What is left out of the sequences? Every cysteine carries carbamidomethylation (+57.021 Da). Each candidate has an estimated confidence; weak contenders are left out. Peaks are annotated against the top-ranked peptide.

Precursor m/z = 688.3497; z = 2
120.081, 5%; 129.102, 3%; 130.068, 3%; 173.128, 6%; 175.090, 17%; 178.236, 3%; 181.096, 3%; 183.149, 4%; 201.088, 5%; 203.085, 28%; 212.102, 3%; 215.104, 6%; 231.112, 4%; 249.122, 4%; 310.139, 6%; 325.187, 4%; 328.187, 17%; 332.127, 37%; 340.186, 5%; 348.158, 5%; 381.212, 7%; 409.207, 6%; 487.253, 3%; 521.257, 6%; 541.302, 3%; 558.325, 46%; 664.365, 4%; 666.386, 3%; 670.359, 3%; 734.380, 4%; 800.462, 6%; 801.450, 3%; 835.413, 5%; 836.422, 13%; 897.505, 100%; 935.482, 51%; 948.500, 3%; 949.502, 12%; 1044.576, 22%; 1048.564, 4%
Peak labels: 558.325 y(5), 897.505 y(8) +PLE, 1044.576 y(9) +F, 203.085 b(2) +MA, 332.127 b(3) +E, 129.102 y(1)-H2O, 541.302 y(5)-NH3, 175.090 a(2), 201.088 internal AE, 212.102 internal PN, 325.187 internal PNL, 340.186 internal PLE, 348.158 internal AEF, 487.253 internal EFPL, 664.365 internal PLEPNL, 120.081 imm(F)
Rank 1: MAEFPLEPNLSK (0.90)
Modifications: none; Molecular formula: C62H98N14O19S; Monoisotopic mass: 1374.6853 Da; Precursor error: -0.4 ppm; Order taken from the database: M1-A2, P5-E7, P8-K12

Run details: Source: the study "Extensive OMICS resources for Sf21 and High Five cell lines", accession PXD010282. Species listed for the study: Spodoptera frugiperda and Trichoplusia ni. Proteins were proteolysed with trypsin. These are deconvoluted peaks, so an ion of higher charge, the precursor included, can appear at its 1+ m/z.